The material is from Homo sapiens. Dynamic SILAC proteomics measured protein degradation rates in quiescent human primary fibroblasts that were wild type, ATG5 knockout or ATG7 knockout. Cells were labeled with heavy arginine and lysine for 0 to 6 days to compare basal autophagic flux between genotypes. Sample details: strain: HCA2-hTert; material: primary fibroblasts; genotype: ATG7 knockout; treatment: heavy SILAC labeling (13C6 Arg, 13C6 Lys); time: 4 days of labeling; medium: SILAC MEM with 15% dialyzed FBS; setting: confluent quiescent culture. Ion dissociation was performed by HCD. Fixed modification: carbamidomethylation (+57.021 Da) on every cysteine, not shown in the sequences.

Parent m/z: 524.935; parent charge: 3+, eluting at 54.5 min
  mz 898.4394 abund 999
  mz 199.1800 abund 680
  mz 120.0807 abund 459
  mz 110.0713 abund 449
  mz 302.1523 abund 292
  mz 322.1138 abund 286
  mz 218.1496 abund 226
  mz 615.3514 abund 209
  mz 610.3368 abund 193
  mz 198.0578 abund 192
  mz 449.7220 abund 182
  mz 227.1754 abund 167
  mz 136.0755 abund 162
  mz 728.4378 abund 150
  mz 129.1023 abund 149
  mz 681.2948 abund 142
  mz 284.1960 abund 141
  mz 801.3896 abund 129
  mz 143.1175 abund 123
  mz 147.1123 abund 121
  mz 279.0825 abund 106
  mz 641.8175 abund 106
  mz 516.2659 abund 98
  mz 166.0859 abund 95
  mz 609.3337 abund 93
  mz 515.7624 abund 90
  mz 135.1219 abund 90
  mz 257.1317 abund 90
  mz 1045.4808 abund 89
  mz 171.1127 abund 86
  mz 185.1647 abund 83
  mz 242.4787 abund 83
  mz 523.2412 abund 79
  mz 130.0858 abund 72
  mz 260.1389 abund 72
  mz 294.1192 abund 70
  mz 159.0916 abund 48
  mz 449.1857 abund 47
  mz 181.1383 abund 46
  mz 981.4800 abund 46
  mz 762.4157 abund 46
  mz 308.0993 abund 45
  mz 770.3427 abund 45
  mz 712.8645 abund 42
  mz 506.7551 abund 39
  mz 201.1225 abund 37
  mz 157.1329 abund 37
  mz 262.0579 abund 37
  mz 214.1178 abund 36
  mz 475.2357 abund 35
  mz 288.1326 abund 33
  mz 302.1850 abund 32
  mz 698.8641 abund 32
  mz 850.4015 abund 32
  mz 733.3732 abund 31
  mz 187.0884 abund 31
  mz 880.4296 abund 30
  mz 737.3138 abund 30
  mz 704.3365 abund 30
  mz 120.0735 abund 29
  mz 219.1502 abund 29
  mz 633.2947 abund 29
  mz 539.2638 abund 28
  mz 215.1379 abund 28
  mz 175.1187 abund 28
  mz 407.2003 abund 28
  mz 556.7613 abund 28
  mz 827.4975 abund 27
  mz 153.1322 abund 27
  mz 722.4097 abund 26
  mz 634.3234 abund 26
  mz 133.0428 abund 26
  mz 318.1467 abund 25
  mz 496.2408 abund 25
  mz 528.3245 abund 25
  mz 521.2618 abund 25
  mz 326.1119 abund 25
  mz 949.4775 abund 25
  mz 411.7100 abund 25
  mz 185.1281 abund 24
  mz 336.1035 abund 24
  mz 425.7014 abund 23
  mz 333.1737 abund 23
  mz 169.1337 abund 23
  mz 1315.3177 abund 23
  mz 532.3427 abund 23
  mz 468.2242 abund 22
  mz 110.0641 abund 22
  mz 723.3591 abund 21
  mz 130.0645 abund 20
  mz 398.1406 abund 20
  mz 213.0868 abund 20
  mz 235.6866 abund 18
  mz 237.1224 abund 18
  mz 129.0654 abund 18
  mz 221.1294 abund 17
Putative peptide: ILGLMM[Oxidation]PPAHYDAK (0.99)
Molecular formula: C71H113N17O19S2
Monoisotopic mass: 1571.7840 Da
Bonds covered: 11 of 13
Source protein: Annexin A6 (ANXA6, P08133)
Protein positions: 429-442
Neutral mass: 1571.783 Da
Residues whose order the peaks leave open: L4-M5
Fragment ions:
y1+ +K	147.1123
y2+ +A	218.1496
y3+ +D	333.1737
y4+ +Y	496.2408
y5+ +H	633.2947
y6+ +A	704.3365
y7+ +P	801.3896
y8+ +P	898.4394
y8++	449.7220
y9+ +M[Oxidation]	1045.4808
y9++	523.2412
b2+ +IL	227.1754
b3+ +G	284.1960
b5+ +LM	528.3245
y1-H2O+	129.1023
y1-NH3+	130.0858
y2-NH3+	201.1225
y8-H2O+	880.4296
y9-CH4SO+	981.4800
a2+	199.1800
int LG-CO	143.1175
int LG	171.1127
int MM[Oxidation]	279.0825
int GLM	302.1523
int GLMM[Oxidation]	449.1857
int PPAHYD	681.2948
H immonium	110.0713
Y immonium	136.0755